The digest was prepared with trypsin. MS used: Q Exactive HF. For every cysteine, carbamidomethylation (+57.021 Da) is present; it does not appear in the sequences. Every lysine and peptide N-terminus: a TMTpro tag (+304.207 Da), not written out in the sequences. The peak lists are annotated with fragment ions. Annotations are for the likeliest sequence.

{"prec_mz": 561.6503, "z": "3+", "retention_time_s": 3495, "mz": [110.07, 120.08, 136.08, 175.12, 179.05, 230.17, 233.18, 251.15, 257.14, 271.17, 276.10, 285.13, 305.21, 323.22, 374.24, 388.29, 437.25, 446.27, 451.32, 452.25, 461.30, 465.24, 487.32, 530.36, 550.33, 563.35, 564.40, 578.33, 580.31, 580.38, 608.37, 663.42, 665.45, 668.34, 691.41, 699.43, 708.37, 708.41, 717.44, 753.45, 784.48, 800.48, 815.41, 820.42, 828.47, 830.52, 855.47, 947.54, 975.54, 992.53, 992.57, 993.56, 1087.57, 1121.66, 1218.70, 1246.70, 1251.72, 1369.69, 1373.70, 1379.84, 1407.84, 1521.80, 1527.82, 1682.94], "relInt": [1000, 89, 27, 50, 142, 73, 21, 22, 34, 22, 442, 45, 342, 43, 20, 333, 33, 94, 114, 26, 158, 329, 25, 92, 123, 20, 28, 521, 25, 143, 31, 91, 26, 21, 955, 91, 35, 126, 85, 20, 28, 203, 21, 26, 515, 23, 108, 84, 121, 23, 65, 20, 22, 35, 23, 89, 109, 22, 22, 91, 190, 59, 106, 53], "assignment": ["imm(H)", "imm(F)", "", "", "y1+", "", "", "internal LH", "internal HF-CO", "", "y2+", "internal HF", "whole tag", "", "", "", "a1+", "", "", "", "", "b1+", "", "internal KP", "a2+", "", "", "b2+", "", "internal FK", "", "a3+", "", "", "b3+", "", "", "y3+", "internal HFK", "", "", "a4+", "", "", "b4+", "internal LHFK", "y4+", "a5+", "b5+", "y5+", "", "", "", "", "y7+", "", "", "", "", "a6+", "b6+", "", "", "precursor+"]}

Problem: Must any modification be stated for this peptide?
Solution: No, none.

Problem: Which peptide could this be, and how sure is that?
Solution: CILHFKPC (99%)

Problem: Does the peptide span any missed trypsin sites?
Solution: Count: 0.